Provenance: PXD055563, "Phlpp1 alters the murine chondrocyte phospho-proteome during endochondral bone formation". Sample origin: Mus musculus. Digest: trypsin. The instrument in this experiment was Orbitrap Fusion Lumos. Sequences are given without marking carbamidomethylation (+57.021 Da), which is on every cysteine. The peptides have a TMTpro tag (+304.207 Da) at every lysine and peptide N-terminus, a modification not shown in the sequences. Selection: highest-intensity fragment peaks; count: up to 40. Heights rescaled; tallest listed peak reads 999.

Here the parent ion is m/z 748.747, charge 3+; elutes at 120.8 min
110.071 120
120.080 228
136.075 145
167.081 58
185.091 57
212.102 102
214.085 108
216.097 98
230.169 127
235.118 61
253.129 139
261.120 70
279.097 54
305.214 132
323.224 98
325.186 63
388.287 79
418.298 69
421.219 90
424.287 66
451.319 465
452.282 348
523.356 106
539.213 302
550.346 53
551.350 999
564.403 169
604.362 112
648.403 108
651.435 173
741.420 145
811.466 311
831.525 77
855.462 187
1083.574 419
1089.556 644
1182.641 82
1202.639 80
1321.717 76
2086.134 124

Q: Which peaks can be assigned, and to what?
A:
451.319  y1 +K
564.403  y2 +L
651.435  y3 +S
452.282  b1 +F
551.350  b2 +V
648.403  b3 +P
811.466  b4 +Y
1089.556  b6 +YD
1202.639  b7 +L
831.525  y5-CH4SO
424.287  a1
523.356  a2
167.081  internal-PS-H2O
185.091  internal-PS
261.120  internal-PY
279.097  internal-YD
539.213  internal-PYYD
120.080  immonium F
136.075  immonium Y
305.214  intact tag

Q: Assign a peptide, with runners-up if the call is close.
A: FVPYYDLFM[+15.9949]PSLK (near certain, 99%)